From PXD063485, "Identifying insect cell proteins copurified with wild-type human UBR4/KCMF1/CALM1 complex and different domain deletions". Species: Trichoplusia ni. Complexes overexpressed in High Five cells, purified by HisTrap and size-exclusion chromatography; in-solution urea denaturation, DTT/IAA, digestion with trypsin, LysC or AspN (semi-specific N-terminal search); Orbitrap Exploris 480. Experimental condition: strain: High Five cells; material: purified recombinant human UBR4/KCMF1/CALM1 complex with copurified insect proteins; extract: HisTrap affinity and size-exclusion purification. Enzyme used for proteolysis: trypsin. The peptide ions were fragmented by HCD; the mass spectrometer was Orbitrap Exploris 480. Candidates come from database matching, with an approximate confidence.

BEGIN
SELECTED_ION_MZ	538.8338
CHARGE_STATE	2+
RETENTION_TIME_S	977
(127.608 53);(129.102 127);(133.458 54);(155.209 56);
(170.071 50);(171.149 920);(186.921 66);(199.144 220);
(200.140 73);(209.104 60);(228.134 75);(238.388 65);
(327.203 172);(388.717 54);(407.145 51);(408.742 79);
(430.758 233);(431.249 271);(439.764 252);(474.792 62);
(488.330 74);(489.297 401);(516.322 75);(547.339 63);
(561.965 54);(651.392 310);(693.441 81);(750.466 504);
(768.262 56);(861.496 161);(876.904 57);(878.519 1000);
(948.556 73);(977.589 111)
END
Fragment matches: 488.330 [y(3) +RK[Carbamidomethyl]K], 651.392 [y(4) +Y], 750.466 [y(5) +V], 878.519 [y(6) +Q], 439.764 [y(6)(2+)], 977.589 [y(7) +V], 489.297 [y(7)(2+)], 199.144 [b(2) +VV], 327.203 [b(3) +Q], 129.102 [y(1)-18], 861.496 [y(6)-17], 431.249 [y(6)-17(2+)], 171.149 [a(2)], 200.140 [internal VQ-28], 228.134 [internal VQ]
Proposed peptide: VVQVYRK[Carbamidomethyl]K
Reliability: 75%
Next best: something unlisted 25%